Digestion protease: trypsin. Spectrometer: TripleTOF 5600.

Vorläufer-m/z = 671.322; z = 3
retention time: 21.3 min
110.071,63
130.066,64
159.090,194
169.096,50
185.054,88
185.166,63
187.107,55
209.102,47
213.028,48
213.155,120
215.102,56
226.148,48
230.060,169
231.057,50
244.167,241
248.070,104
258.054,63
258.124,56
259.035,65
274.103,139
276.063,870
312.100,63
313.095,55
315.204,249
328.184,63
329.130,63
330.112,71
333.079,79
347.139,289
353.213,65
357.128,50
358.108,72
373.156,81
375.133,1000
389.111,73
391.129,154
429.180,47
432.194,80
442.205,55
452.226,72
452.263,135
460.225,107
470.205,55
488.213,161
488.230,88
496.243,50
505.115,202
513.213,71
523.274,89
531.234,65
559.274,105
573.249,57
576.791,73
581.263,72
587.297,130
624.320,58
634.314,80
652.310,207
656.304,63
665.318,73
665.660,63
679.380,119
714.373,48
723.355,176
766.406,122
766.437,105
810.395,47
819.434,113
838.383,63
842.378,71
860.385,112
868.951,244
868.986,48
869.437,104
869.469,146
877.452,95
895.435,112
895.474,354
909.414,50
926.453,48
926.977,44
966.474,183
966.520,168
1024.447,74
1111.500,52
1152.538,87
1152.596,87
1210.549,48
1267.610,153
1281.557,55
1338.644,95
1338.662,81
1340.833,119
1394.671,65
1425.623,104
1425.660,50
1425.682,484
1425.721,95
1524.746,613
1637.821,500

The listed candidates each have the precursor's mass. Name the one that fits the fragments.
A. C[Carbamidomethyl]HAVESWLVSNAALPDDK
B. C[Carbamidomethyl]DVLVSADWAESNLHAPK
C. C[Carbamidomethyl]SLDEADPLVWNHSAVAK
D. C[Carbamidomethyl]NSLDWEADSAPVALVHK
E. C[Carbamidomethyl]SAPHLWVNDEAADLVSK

Option B. Count the b and y ions that match: 3 for A, 22 for B, 2 for C, 2 for D and 2 for E.

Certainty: 99%
Annotated peaks:
* 375.133 = b3
* 276.063 = b2
* 1524.746 = y14
* 1637.821 = y15
* 1425.682 = y13
* 895.474 = y8
* 347.139 = a3
* 315.204 = y3
* 868.951 = y16++
* 244.167 = y2
* 159.090 = imm(W)
* 488.213 = b4
* 1267.610 = y11
* 274.103 = internal SAD
* 452.263 = y4
* 587.297 = b5
* 766.406 = y7
* 679.380 = y6
* 819.434 = y15++
* 860.385 = b8
* 460.225 = a4
* 248.070 = a2
* 1338.644 = y12
* 877.452 = y8-H2O
* 1152.596 = y10
* 634.314 = y11++
* 576.791 = y10++
* 665.318 = prec-H2O+++
* 452.226 = internal SNLH
* 842.378 = b8-H2O
* 110.071 = imm(H)
* 258.054 = b2-H2O
* 656.304 = b6-H2O
* 665.660 = prec-NH3+++
* 215.102 = internal DV
* 258.124 = internal WA
* 187.107 = internal VS
* 470.205 = b4-H2O
* 169.096 = internal AP
* 357.128 = b3-H2O
* 926.453 = y17++
* 209.102 = internal HA